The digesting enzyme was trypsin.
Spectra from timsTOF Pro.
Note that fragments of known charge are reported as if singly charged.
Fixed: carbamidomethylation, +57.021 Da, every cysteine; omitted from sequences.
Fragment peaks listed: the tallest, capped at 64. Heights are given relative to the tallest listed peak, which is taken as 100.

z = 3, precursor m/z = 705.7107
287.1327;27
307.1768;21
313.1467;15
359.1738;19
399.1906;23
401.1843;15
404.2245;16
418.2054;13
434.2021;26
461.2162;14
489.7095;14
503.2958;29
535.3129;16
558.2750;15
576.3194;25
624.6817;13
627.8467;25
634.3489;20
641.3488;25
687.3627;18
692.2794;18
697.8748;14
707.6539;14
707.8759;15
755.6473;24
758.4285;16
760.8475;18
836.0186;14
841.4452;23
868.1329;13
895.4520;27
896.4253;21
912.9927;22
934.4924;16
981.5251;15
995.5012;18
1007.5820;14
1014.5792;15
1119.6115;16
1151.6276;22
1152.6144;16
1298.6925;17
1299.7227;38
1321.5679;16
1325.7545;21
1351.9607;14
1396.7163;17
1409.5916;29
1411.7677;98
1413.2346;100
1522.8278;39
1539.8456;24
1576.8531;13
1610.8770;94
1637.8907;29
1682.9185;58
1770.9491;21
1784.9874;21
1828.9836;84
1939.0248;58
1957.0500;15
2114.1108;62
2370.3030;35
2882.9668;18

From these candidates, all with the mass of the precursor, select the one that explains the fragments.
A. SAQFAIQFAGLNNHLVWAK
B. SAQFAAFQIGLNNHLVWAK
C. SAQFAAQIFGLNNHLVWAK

Answer: C
Matched b and y fragment ions: 10 for A, 11 for B and 13 for C.

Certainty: 0.99
Ion assignments: 287.1327: b3, 404.2245: y3, 418.2054: int AQFA, 434.2021: b4, 503.2958: y4, 558.2750: b6-H2O, 576.3194: y10^2+, 641.3488: y11-NH3^2+, 697.8748: y12-NH3^2+, 981.5251: y8, 1151.6276: y10, 1298.6925: y11, 1411.7677: y12, 1522.8278: y13-NH3, 1539.8456: y13, 1610.8770: y14, 1828.9836: y16, 1957.0500: y17